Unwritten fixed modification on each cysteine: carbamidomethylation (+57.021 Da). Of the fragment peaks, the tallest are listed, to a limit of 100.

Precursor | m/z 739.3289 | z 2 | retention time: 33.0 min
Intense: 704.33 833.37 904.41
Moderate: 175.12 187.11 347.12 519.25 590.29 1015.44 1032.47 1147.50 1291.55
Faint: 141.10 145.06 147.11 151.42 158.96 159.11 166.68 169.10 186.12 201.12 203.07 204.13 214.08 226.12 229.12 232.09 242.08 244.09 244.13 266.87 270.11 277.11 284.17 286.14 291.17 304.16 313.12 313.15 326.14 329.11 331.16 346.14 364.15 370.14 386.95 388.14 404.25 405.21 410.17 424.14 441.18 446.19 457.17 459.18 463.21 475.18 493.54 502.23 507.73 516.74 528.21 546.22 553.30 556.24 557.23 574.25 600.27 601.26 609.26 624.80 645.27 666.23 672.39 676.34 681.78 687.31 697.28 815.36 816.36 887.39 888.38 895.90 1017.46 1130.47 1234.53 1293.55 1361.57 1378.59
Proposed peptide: VSGSDQAENANTER
ID confidence: 99%
Mods: none | Explained intensity: 81% | Cleavages seen: 13 of 13 | Protein: UDP-N-acetylmuramate--L-alanine ligase (murC, P61676) | Organism: Bdellovibrio bacteriovorus | Order not shown by the fragments: none
Explained peaks: {"y1": 175.12, "y2": 304.16, "y3": 405.21, "y4": 519.25, "y5": 590.29, "y6": 704.33, "y7": 833.37, "y8": 904.41, "y9": 1032.47, "y9^2+": 516.74, "y10": 1147.50, "y11": 1234.53, "y12": 1291.55, "y13": 1378.59, "b2": 187.11, "b3": 244.13, "b4": 331.16, "b5": 446.19, "b6": 574.25, "b9": 888.38, "y4-NH3": 502.23, "y6-NH3": 687.31, "y7-H2O": 815.36, "y8-NH3": 887.39, "y9-NH3": 1015.44, "y9-H2O^2+": 507.73, "y10-NH3": 1130.47, "y11-NH3^2+": 609.26, "y13-NH3": 1361.57, "b2-H2O": 169.10, "b3-H2O": 226.12, "b4-H2O": 313.15, "b6-H2O": 556.24, "a2": 159.11, "internal SG": 145.06, "internal SD": 203.07, "internal SGS-H2O": 214.08, "internal SGS": 232.09, "internal DQ": 244.09, "internal SGSD": 347.12, "y7-H2O isotope": 816.36}

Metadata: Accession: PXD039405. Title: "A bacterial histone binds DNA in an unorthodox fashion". Sample conditions: organism: Bdellovibrio bacteriovorus; material: cells; extract: whole cell extract; method: Q Exactive, HCD, 120 min gradient. Enzyme used for proteolysis: trypsin. Fragmentation technique: HCD.